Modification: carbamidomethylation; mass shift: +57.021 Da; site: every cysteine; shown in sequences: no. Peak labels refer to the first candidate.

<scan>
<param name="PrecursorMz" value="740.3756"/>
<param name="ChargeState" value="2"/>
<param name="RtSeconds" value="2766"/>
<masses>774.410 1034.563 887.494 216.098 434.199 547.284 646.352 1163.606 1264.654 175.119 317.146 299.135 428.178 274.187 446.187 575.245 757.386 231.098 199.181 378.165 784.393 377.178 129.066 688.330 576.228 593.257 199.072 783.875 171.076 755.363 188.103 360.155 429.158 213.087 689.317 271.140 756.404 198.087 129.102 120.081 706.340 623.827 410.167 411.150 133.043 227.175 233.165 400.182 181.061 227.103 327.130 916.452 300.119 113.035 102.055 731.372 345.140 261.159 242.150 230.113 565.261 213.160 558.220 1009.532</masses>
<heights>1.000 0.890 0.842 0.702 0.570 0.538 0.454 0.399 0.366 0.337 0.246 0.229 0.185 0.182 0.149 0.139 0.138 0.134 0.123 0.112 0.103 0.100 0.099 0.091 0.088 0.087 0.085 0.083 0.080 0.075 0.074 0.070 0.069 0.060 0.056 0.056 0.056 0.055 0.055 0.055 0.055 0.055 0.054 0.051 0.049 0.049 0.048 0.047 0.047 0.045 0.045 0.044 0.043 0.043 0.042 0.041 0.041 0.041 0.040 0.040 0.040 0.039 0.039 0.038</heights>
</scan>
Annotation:
175.119  y1
377.178  y3
434.199  y4
547.284  y5
646.352  y6
774.410  y7
887.494  y8
1034.563  y9
1163.606  y10
1264.654  y11
216.098  b2
317.146  b3
446.187  b4
593.257  b5
706.340  b6
360.155  y3-17
756.404  y7-18
757.386  y7-17
623.827  y11-18^2
198.087  b2-18
199.072  b2-17
299.135  b3-18
300.119  b3-17
428.178  b4-18
429.158  b4-17
575.245  b5-18
576.228  b5-17
688.330  b6-18
689.317  b6-17
188.103  a2
565.261  a5
731.372  precursor-18^2
213.087  int(TE-18)
213.160  int(VL)
231.098  int(TE)
233.165  int(FI-28)
242.150  int(IQ)
261.159  int(FI)
327.130  int(NTE-18)
345.140  int(NTE)
378.165  int(TEF)
102.055  E immonium
120.081  F immonium
Match: TNTEFIQVLGSDR, probability 99%
Mods: none
Theoretical neutral mass: 1478.7365 Da
Precursor mass error: +0.1 ppm
Intensity explained: 86%
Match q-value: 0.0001
Species: Synechocystis sp.
Measured neutral mass: 1478.737 Da
Residues whose order the peaks leave open: T1-N2, S11-D12

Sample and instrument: The sample originates from Synechocystis sp. PCC 6803 substr. GT-I. Sample conditions: strain: PCC 6803 substrain GT-I; material: cells; medium: BG-11; setting: turbidostat photobioreactor, artificial day-night light regime, 7% CO2. Proteolysis was carried out with trypsin. The measurements used Q Exactive HF as the mass spectrometer and HCD for fragmentation.